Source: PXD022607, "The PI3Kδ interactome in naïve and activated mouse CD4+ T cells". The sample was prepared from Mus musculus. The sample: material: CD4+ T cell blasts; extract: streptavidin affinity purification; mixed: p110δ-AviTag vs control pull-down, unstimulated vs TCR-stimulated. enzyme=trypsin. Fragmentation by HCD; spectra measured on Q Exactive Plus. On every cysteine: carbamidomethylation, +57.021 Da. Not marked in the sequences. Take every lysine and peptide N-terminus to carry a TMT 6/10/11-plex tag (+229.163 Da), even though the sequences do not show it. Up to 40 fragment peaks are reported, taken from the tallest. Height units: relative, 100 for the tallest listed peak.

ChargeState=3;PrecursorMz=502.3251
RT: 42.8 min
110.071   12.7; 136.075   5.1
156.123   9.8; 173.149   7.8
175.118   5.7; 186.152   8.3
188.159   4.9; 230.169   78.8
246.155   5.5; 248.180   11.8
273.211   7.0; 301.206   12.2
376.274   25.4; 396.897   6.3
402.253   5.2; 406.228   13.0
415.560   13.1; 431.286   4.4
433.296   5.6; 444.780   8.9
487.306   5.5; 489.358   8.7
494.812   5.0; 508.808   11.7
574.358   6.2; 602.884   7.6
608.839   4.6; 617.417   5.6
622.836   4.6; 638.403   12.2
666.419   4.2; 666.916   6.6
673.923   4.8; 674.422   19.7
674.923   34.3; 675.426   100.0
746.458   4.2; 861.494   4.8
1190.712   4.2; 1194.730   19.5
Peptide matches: {"ATKEQLK": "50%", "ATKEQIK": "50%"}
Interpreted peaks (top candidate): y1 (376.274) | y2 (489.358) | y3 (617.417) | y4 (746.458) | y6^2 (602.884) | b1 (301.206) | b2 (402.253) | b4^2 (444.780) | b5^2 (508.808) | a1 (273.211) | whole tag (230.169)